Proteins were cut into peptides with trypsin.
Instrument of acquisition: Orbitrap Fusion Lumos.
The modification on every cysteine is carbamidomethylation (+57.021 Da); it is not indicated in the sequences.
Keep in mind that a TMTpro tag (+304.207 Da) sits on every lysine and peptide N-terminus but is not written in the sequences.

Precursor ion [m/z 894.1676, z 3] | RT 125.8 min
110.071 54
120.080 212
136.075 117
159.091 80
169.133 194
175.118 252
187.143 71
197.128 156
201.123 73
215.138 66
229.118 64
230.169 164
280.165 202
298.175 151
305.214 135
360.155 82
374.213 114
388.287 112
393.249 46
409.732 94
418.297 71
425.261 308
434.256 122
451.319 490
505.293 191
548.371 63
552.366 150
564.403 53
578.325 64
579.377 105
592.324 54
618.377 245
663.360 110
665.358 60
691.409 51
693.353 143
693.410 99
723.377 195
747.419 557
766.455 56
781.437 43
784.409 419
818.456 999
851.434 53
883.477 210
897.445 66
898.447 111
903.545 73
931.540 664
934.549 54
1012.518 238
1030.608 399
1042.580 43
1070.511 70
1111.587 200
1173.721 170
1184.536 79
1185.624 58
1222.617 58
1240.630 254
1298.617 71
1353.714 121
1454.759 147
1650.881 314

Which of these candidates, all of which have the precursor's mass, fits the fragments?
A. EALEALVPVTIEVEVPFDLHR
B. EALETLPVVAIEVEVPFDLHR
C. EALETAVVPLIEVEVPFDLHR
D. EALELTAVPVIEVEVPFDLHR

(A)

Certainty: 0.99
Peaks accounted for: 110.07 -> imm. H, 120.08 -> imm. F, 169.13 -> int VP-CO, 175.12 -> y1, 187.14 -> int TI-CO, 197.13 -> int VP, 201.12 -> int VT, 215.14 -> int TI, 229.12 -> int EV, 280.17 -> int PVT-H2O, 298.18 -> int PVT, 305.21 -> cleaved tag, 360.16 -> int PFD, 425.26 -> y3, 434.26 -> b1, 505.29 -> b2, 618.38 -> b3, 747.42 -> b4, 784.41 -> y6, 818.46 -> b5, 883.48 -> y7, 903.55 -> a6, 931.54 -> b6, 1012.52 -> y8, 1030.61 -> b7, 1111.59 -> y9, 1222.62 -> y10-H2O, 1240.63 -> y10, 1353.71 -> y11, 1454.76 -> y12, 1650.88 -> y14
Probable second peptide in the scan: LCDFGVSGQLIDSMANSFVGTR, charge 3, m/z 893.45; its peaks: 578.33 -> b2, 693.35 -> b3, 851.43 -> y8, 897.45 -> b5, 1184.54 -> y11